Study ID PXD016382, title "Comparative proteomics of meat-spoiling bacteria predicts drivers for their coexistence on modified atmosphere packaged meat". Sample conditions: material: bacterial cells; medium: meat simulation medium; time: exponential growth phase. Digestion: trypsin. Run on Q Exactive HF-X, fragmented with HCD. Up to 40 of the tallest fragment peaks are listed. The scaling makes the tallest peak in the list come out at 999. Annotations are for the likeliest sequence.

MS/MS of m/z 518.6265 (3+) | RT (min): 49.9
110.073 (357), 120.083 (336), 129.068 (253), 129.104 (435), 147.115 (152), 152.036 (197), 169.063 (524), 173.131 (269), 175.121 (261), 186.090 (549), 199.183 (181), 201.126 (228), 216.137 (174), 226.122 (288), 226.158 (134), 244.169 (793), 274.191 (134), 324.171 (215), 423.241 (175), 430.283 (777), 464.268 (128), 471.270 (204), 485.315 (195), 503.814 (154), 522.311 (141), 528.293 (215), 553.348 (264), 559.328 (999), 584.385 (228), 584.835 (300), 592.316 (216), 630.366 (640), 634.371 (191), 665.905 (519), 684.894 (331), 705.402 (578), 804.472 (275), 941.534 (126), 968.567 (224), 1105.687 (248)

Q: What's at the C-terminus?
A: Lysine (K)

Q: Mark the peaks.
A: 147.12 [y1]; 244.17 [y2]; 592.32 [y5]; 705.40 [y6]; 804.47 [y7]; 941.53 [y8]; 471.27 [y8^2]; 528.29 [y9^2]; 584.84 [y10^2]; 634.37 [y11^2]; 684.89 [y12^2]; 186.09 [b2]; 129.10 [y1-H2O]; 226.16 [y2-H2O]; 169.06 [b2-NH3]; 173.13 [int(TV-CO)]; 201.13 [int(TV)]; 464.27 [int(VINH)]; 110.07 [Imm-H]; 120.08 [Imm-F]

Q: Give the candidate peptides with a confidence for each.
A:
1) GQTVINHVLSNFPK: almost certain, 99%
Likely also present: SKLGVVVVSHVPQIAEGVVR/4 at m/z 519.07, with 175.12 [y1]; 216.14 [b2]; 274.19 [y2]; 430.28 [y4]; 485.32 [b5]; 559.33 [y5]; 584.39 [b6]; 630.37 [y6]; 968.57 [y9]; 1105.69 [b11]